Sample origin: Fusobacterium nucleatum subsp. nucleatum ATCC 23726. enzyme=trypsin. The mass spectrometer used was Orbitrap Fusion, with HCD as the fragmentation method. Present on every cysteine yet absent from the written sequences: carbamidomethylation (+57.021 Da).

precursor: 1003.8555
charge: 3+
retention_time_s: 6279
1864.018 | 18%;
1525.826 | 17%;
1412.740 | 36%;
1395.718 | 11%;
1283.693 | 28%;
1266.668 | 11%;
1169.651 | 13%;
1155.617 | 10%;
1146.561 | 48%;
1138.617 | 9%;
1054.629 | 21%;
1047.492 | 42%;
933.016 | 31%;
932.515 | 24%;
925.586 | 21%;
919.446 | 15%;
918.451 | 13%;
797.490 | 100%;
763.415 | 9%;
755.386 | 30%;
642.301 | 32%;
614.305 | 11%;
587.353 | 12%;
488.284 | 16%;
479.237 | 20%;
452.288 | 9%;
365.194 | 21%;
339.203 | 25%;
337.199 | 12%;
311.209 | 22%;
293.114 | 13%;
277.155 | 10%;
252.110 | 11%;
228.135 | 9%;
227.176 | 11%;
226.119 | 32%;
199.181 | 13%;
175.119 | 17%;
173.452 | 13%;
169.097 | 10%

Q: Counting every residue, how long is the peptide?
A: Its length is 27 residues.

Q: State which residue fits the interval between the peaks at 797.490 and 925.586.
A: For a gap of 128.096, the match is lysine (K), with residue mass 128.095.

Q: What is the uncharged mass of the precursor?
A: It comes to 3008.545 Da, via (m/z − 1.00728) × 3.

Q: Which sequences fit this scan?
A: AGVHNYIYEVPAGLIENDEKPIVALER, probability 90%

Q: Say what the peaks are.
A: [(169.097, "internal PA"), (175.119, "y1"), (199.181, "internal LI-CO"), (226.119, "internal PAG"), (227.176, "internal LI"), (228.135, "b3"), (252.110, "internal HN"), (277.155, "internal YI"), (293.114, "internal YE"), (337.199, "a4"), (339.203, "internal PAGL"), (365.194, "b4"), (452.288, "internal PAGLI"), (479.237, "b5"), (488.284, "y4"), (587.353, "y5"), (614.305, "a6"), (642.301, "b6"), (755.386, "b7"), (763.415, "y13++"), (797.490, "y7"), (918.451, "b8"), (925.586, "y8"), (932.515, "y17++"), (933.016, "y17++ M+1"), (1047.492, "b9"), (1054.629, "y9"), (1146.561, "b10"), (1169.651, "y10"), (1266.668, "y11-NH3"), (1283.693, "y11"), (1395.718, "y12-NH3"), (1412.740, "y12"), (1525.826, "y13"), (1864.018, "y17")]

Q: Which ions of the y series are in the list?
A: y1, y4, y5, y7, y8, y9, y10, y11, y12, y13 and y17.